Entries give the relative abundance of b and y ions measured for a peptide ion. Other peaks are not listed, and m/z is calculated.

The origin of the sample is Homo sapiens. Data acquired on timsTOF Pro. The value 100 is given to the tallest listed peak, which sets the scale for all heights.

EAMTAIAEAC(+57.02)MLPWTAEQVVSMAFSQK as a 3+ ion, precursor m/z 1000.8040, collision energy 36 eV
* 504.212   100.0 = b5
* 509.272   90.1 = y4
* 798.381   76.2 = y7
* 362.203   69.3 = y3
* 1179.484   66.4 = b11
* 1292.568   56.4 = b12
* 897.450   46.5 = y8
* 888.413   21.8 = b9

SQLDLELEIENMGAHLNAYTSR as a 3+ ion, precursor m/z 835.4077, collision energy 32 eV
* 444.209   100.0 = b4
* 545.275   86.3 = y10++
* 557.293   78.9 = b5
* 928.462   61.7 = b8
* 1041.546   60.0 = b9
* 597.299   58.8 = y5
* 897.441   57.1 = b16++
* 329.182   50.9 = b3
* 1031.007   50.3 = y18++
* 667.817   48.0 = y12++
* 686.336   47.4 = b6
* 788.880   47.4 = y14++
* 1088.521   47.4 = y19++
* 1032.522   46.3 = y9
* 909.944   45.7 = y16++
* 853.402   40.0 = y15++
* 961.485   36.0 = y8
* 711.342   33.7 = y6
* 732.338   29.2 = y13++
* 974.465   27.4 = y17++
* 1145.063   24.0 = y20++
* 799.420   22.3 = b7
* 1089.544   11.4 = y10
* 840.898   8.0 = b15++
* 824.426   5.1 = y7

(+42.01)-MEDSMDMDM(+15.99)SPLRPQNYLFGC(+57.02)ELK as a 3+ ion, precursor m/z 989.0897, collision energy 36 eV
* 911.469   100.0 = y15++
* 505.160   87.1 = b4
* 1231.055   76.1 = y20++
* 418.128   74.2 = b3
* 867.953   72.4 = y14++
* 751.227   71.2 = b6
* 1165.534   57.2 = y19++
* 684.834   54.2 = y11++
* 303.101   53.8 = b2
* 799.304   53.4 = b13++
* 997.295   38.3 = b8
* 1050.412   36.7 = b17++
* 636.200   33.7 = b5
* 762.885   32.6 = y12++
* 866.444   31.8 = y7
* 984.987   30.7 = y16++
* 1274.571   28.8 = y21++
* 606.292   27.7 = y5
* 882.268   27.3 = b7
* 1042.501   26.9 = y17++
* 911.859   25.4 = b15++
* 1231.362   25.4 = b10
* 753.360   23.5 = y6
* 1332.084   23.1 = y22++
* 1180.489   18.9 = b19++
* 1108.021   18.2 = y18++
* 1441.499   17.4 = b12
* 1144.330   16.3 = b9
* 1597.600   16.3 = b13
* 549.270   15.9 = y4
* 1029.507   14.4 = y8
* 1368.662   11.7 = y11
* 1143.550   8.7 = y9
* 819.427   3.4 = y13++

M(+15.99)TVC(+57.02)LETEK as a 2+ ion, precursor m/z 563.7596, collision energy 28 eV
* 779.360   100.0 = y6
* 619.330   85.7 = y5
* 979.477   53.6 = y8
* 348.159   43.5 = b3
* 750.316   39.9 = b6
* 377.203   35.1 = y3
* 878.429   30.3 = y7
* 276.155   20.2 = y2
* 621.273   14.9 = b5